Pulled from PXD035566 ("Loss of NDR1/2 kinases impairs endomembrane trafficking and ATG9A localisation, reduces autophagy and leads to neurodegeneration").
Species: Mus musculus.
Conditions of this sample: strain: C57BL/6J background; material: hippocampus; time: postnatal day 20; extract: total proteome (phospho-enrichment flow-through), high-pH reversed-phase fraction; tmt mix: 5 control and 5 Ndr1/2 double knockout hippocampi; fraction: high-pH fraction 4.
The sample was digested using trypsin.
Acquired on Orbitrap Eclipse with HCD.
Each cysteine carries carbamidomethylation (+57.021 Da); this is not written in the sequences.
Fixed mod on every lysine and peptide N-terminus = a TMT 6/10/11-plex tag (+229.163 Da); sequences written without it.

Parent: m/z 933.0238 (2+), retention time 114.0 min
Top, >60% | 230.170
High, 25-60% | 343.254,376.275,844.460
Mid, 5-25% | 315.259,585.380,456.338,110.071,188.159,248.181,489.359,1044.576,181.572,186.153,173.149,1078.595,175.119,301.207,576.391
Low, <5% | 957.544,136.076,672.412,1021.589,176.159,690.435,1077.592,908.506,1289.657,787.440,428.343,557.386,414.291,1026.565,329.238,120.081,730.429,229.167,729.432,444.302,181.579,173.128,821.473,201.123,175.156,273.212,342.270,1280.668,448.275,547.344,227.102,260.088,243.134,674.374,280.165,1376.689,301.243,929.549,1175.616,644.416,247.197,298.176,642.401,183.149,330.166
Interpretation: LLESGDLSMNSIK 99%
Calculated mass: 1864.0381 Da; Precursor mass error: -2.7 ppm; Intensity explained: 71%; Bond coverage: 12 of 12; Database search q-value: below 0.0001; Protein: AP-3 complex subunit delta-1 (Ap3d1, O54774); Protein's organism: Mus musculus; Neutral mass: 1864.033 Da; Residues whose order the peaks leave open: none
Peak annotations:
y1: 376.275
y2: 489.359
y3: 576.391
y4: 690.435
y5: 821.473
y6: 908.506
y7: 1021.589
y10: 1280.668
b1: 343.254
b2: 456.338
b3: 585.380
b4: 672.412
b5: 729.432
b6: 844.460
b7: 957.544
b8: 1044.576
b9: 1175.616
b10: 1289.657
b11: 1376.689
b8-18: 1026.565
a1: 315.259
a2: 428.343
a3: 557.386
a4: 644.416
a7: 929.549
int. LS-28: 173.128
int. LS: 201.123
int. LE: 243.134
int. SGD: 260.088
int. LES: 330.166
tag ion: 230.170